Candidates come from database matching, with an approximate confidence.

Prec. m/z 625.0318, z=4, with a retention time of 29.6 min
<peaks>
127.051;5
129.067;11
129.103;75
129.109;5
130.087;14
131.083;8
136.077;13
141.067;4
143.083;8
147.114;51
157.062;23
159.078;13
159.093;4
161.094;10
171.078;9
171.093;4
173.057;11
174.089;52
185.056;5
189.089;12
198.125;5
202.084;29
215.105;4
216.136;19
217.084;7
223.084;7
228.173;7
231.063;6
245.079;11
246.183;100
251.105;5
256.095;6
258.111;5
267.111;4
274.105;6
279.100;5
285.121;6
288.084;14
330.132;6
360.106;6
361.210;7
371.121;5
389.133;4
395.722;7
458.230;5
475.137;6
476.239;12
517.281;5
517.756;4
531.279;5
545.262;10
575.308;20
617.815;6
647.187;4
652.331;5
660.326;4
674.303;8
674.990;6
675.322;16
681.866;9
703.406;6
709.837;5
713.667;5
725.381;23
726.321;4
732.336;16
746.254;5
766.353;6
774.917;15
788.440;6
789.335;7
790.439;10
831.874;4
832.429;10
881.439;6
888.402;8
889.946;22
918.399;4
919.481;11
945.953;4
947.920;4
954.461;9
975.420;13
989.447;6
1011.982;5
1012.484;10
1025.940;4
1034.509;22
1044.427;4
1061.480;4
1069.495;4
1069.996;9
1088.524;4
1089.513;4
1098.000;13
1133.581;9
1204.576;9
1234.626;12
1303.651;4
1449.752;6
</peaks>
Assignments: 147.11 [y1 +K], 246.18 [y2 +V], 361.21 [y3 +D], 476.24 [y4 +D], 575.31 [y5 +V], 703.41 [y6 +K], 790.44 [y7 +S], 395.72 [y7^2+], 919.48 [y8 +E], 1034.51 [y9 +D], 517.76 [y9^2+], 1133.58 [y10 +V], 1234.63 [y11 +T], 617.82 [y11^2+], 681.87 [y12^2+ +K], 1449.75 [y13 +S], 725.38 [y13^2+], 774.92 [y14^2+ +V], 832.43 [y15^2+ +D], 889.95 [y16^2+ +D], 954.46 [y17^2+ +E], 1011.98 [y18^2+ +D], 674.99 [y18^3+], 1069.50 [y19^2+ +D], 1098.00 [y20^2+ +G], 732.34 [y20^3+], 202.08 [b2 +NS], 129.10 [y1-18], 130.09 [y1-17], 228.17 [y2-18], 458.23 [y4-18], 881.44 [y16-17^2+], 945.95 [y17-17^2+], 185.06 [b2-17], 285.12 [b3-18], 174.09 [a2], 131.08 [int(TG-28)], 141.07 [int(TG-18)], 159.08 [int(TG)], 161.09 [int(ST-28)], 171.08 [int(ST-18)], 173.06 [int(GD)], 189.09 [int(ST)], 198.13 [int(SK-18)], 215.11 [int(DV)], 216.14 [int(SK)], 217.08 [int(ES)], 231.06 [int(DD)], 245.08 [int(DE)], 256.10 [int(TGD-18)], 274.11 [int(TGD)], 288.08 [int(GDD)], 330.13 [int(DDV)], 360.11 [int(DDE)], 389.13 [int(TGDD)], 475.14 [int(DDED)], 1012.48 [y18^2+ isotope], 1070.00 [y19^2+ isotope]
Peptide call: NSTGDDEDDVSKTVDESKVDDVK, very strong, 99%
Modifications: none | Monoisotopic mass: 2496.0987 Da | Explained intensity: 75% | Bonds covered: 21 of 22 | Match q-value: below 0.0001 | Source protein: Kinesin-like protein KIF20B isoform X1 (LOC113499871, A0A7E5W7P1) | Taxon: Trichoplusia ni | Order taken from the database: N1-S2

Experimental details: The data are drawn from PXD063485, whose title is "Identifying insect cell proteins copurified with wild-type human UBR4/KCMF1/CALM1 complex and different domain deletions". This one is from Trichoplusia ni. Recorded for this sample: strain: High Five cells; material: purified recombinant human UBR4/KCMF1/CALM1 complex with copurified insect proteins; extract: HisTrap affinity and size-exclusion purification. Proteins were digested with trypsin. Instrument: Orbitrap Exploris 480 (fragmentation by HCD).